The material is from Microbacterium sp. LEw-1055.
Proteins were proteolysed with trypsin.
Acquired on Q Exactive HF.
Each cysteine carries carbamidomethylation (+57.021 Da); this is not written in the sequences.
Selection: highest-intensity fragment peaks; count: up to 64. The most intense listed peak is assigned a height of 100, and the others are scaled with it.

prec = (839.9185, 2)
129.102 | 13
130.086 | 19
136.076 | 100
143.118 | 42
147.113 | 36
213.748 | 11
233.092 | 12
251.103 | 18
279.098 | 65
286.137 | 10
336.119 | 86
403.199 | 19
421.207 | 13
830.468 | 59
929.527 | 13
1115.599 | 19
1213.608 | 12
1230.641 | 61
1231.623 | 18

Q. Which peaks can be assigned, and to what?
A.
y1-H2O: 129.102
y1-NH3: 130.086
Imm-Y: 136.076
y1: 147.113
a2: 251.103
b2: 279.098
int. DGI: 286.137
b3: 336.119
y7: 830.468
y8: 929.527
y10: 1115.599
y11-NH3: 1213.608
y11: 1230.641

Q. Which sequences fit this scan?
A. YDGIDGEVPRTESLK (99%)

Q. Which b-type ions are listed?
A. b2 and b3.

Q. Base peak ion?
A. mz=136.076; ion=Imm-Y; description=the immonium ion of tyrosine

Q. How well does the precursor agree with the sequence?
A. +0.9 ppm, based on a calculated m/z of 839.9178.